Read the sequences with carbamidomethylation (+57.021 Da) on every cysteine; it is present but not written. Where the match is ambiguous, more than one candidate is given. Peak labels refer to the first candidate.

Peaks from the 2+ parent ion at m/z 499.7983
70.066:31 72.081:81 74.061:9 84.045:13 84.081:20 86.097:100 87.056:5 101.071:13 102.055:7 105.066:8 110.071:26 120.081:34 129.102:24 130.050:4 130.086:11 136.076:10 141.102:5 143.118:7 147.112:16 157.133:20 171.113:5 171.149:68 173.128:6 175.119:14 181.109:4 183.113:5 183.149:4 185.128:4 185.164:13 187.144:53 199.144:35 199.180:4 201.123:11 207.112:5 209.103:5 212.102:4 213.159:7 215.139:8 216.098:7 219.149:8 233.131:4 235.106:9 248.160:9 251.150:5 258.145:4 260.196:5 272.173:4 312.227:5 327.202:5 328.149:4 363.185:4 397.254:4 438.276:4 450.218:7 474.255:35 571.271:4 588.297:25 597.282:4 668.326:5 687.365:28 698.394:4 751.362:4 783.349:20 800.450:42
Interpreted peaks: 147.11 y1, 248.16 y2, 474.26 y4, 588.30 y5, 687.37 y6, 800.45 y7, 199.14 b2, 312.23 b3, 129.10 y1-H2O, 130.09 y1-NH3, 571.27 y5-NH3, 171.15 a2, 185.16 VI-CO internal, 212.10 NP internal, 213.16 VI internal, 327.20 IVN internal, 328.15 PET internal, 70.07 imm P, 72.08 imm V, 74.06 imm T, 84.05 imm E-H2O, 84.08 imm K-NH3, 86.10 imm L/I, 87.06 imm N, 102.06 imm E
Peptide: VVIVNPETK, high, 99%
PTMs: none
Formula: C45H79N11O14
Monoisotopic mass: 997.5808 Da
Intensity explained: 63%
Bond coverage: 6 of 8
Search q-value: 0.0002
Observed mass: 997.582 Da

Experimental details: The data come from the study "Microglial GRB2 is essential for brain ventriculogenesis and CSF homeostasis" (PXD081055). Source species: Mus musculus. Sample conditions: material: whole brain; genotype: wild type (Grb2 fl/fl control). Digestion: trypsin. MS/MS on Q Exactive Plus, fragmentation by HCD.